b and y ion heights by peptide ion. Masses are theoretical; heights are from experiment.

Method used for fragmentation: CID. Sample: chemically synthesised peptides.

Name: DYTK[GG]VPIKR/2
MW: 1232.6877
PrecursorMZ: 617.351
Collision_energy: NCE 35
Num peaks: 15
175.119 2 y1
279.098 3 b2
303.214 3 y2
380.145 3 b3
416.298 3 y3
427.782 14 y6(2+)
478.306 41 y7(2+)
513.351 100 y4
559.838 44 y8(2+)
612.419 13 y5
721.352 17 b5
854.557 14 y6
931.488 2 b7
955.605 8 y7
1059.583 1 b8

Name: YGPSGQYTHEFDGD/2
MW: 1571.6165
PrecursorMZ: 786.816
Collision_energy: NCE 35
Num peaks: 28
306.093 2 y3
405.177 6 b4
453.162 8 y4
462.198 6 b5
492.191 2 y8(2+)
496.217 5 b9(2+)
556.220 11 y9(2+)
560.738 11 b10(2+)
582.204 40 y5
584.731 10 y10(2+)
590.257 10 b6
628.247 7 y11(2+)
634.273 18 b11(2+)
676.773 73 y12(2+)
691.786 100 b12(2+)
705.284 17 y13(2+)
719.263 24 y6
720.297 95 b13(2+)
753.320 15 b7
820.311 19 y7
854.368 6 b8
983.374 21 y8
991.427 15 b9
1111.433 6 y9
1120.469 13 b10
1168.454 21 y10
1255.486 6 y11
1267.538 18 b11

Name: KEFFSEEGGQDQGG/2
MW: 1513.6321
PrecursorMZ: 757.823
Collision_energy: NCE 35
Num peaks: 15
258.145 7 b2
261.119 6 y3
376.146 10 y4
405.213 20 b3
504.205 5 y5
552.282 50 b4
561.226 11 y6
570.254 5 b10(2+)
618.248 57 y7
627.767 19 b11(2+)
639.314 24 b5
691.797 100 b12(2+)
720.307 52 b13(2+)
747.290 26 y8
768.356 32 b6

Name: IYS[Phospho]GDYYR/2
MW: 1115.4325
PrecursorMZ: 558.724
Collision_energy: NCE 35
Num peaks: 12
175.119 3 y1
277.155 54 b2
338.182 12 y2
444.153 23 b3
501.246 30 y3
502.181 39 y7(2+)
616.273 15 y4
673.294 28 y5
779.265 1 b6
840.292 100 y6
942.328 1 b7
1003.356 16 y7

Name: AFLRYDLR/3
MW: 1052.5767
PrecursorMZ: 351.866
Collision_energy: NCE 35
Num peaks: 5
219.113 9 b2
288.203 8 y2
361.701 2 y5(2+)
418.243 100 y6(2+)
491.777 16 y7(2+)

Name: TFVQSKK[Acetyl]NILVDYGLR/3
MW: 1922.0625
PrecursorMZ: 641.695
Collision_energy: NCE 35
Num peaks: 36
249.123 14 b2
288.203 2 y2
345.224 9 y3
346.192 1 b6(2+)
348.192 10 b3
361.695 2 y6(2+)
418.237 6 y7(2+)
431.245 2 b7(2+)
474.779 3 y8(2+)
476.250 8 b4
488.267 11 b8(2+)
508.288 19 y4
531.801 18 y9(2+)
544.809 83 b9(2+)
563.282 7 b5
601.351 100 b10(2+)
616.854 3 y10(2+)
623.315 61 y5
650.885 10 b11(2+)
680.901 5 y11(2+)
691.377 3 b6
708.398 20 b12(2+)
722.383 94 y6
724.417 27 y12(2+)
788.446 34 y13(2+)
789.930 10 b13(2+)
818.441 8 b14(2+)
835.467 85 y7
837.981 77 y14(2+)
861.483 6 b7
874.983 3 b15(2+)
948.551 4 y8
975.526 5 b8
1062.594 2 y9
1088.610 6 b9
1201.694 2 b10

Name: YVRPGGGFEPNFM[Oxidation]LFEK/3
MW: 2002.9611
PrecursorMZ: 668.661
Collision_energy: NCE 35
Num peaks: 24
263.139 2 b2
417.716 12 b8(2+)
419.240 10 b3
423.224 6 y3
482.238 75 b9(2+)
521.257 100 y8(2+)
530.764 4 b10(2+)
536.308 4 y4
585.779 6 y9(2+)
587.786 6 b11(2+)
661.320 4 b12(2+)
683.343 6 y5
687.357 4 b7
734.838 4 b13(2+)
791.380 8 b14(2+)
793.371 8 y14(2+)
830.412 6 y6
834.426 12 b8
864.914 10 b15(2+)
871.422 12 y15(2+)
929.435 12 b16(2+)
944.455 4 y7
963.468 73 b9
1041.507 51 y8

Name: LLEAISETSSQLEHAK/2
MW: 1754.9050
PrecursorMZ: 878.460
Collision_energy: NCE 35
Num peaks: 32
355.209 10 y3
356.218 8 b3
427.255 22 b4
484.251 12 y4
540.339 11 b5
565.278 4 y10(2+)
597.336 15 y5
608.794 5 y11(2+)
627.371 12 b6
665.336 5 y12(2+)
725.394 7 y6
756.414 15 b7
765.376 28 y14(2+)
769.888 2 b14(2+)
805.407 4 b15(2+)
812.426 31 y7
821.918 4 y15(2+)
857.461 9 b8
899.458 26 y8
944.494 3 b9
1000.506 45 y9
1031.526 2 b10
1129.548 28 y10
1159.584 6 b11
1216.580 100 y11
1272.668 8 b12
1329.664 15 y12
1400.702 5 y13
1401.711 9 b13
1529.744 2 y14
1538.770 7 b14
1609.807 3 b15

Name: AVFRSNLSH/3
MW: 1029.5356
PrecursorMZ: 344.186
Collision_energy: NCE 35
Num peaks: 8
156.077 5 y1
171.113 11 b2
243.109 1 y2
338.182 32 b6(2+)
357.188 1 y6(2+)
430.722 100 y7(2+)
438.240 2 b8(2+)
480.257 5 y8(2+)

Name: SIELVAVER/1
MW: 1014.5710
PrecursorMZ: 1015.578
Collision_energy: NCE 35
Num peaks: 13
304.162 1 y2
330.166 10 b3
403.230 4 y3
443.250 16 b4
474.267 8 y4
542.318 10 b5
573.336 5 y5
613.356 15 b6
686.420 100 y6
712.424 4 b7
815.462 5 y7
841.467 1 b8
928.546 3 y8